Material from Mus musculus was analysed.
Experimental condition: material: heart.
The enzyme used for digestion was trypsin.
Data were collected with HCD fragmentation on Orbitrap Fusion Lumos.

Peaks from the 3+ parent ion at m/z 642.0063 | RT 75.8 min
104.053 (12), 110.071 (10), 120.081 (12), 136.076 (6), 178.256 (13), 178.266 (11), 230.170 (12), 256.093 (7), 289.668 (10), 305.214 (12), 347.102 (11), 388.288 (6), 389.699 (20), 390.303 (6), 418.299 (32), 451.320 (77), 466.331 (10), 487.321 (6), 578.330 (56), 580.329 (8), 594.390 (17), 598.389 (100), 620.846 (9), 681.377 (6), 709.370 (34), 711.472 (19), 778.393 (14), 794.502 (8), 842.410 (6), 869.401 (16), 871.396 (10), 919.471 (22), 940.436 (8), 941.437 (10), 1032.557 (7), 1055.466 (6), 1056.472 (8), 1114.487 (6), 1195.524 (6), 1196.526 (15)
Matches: {"(tmtpro)-LC(cam)MC(cam)ADGTLFK(tmtpro)": 0.99}
Molecular formula: C71[13C]14H140N16[15N]4O23S3
Calculated mass: 1922.9913 Da
Bond coverage: 9 of 10
Residues the ladder does not order: G7-T8
Explained peaks: 451.320: y1 +K(tmtpro) | 598.389: y2 +F | 711.472: y3 +L | 418.299: b1 +(tmtpro)-L | 578.330: b2 +C(cam) | 709.370: b3 +M | 869.401: b4 +C(cam) | 940.436: b5 +A | 1055.466: b6 +D | 794.502: y4-H2O | 1195.524: b8-H2O | 390.303: a1 | 681.377: a3 | 347.102: internal C(cam)AD | 104.053: immonium M | 120.081: immonium F | 305.214: whole tag